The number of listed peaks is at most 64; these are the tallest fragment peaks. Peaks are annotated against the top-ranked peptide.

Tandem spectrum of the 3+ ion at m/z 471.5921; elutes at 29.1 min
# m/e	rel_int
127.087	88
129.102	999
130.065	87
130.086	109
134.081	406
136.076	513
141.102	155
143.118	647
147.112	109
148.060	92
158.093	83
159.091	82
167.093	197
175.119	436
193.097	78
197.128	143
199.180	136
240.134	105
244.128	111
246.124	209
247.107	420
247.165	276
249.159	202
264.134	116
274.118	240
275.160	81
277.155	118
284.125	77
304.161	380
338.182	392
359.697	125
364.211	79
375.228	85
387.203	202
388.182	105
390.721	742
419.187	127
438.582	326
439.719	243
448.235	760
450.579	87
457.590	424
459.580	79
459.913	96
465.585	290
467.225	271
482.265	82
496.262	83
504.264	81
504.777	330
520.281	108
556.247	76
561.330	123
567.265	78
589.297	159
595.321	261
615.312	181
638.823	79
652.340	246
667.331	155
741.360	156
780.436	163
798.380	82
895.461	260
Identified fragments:
- 175.12: y1 +R
- 338.18: y2 +Y
- 467.23: y3 +E
- 652.34: y4 +K[Carbamidomethyl]
- 780.44: y5 +K
- 390.72: y5^2
- 895.46: y6 +D
- 448.24: y6^2
- 504.78: y7^2 +L
- 158.09: y1-NH3
- 439.72: y6-NH3^2
- 496.26: y7-NH3^2
- 274.12: b2-H2O
- 387.20: b3-H2O
- 388.18: b3-NH3
- 615.31: b5-H2O
- 264.13: a2
- 465.59: prec-H2O^3
- 244.13: internal DK
- 249.16: internal YL-CO
- 277.16: internal YL
- 136.08: imm(Y)
What it could be:
1. QYLLDKK[Carbamidomethyl]EYR, about even
2. QYLLDK[Carbamidomethyl]KEYR, less likely

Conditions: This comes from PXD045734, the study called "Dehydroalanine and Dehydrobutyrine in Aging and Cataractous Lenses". Sample species: Homo sapiens. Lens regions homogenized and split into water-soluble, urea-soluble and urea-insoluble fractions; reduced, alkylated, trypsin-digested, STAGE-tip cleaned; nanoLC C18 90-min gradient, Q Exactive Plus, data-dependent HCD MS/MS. Sample conditions: material: lens fiber cells; extract: urea-insoluble fraction; lens region: inner nucleus. The digestion used trypsin. Fragmentation was done with HCD.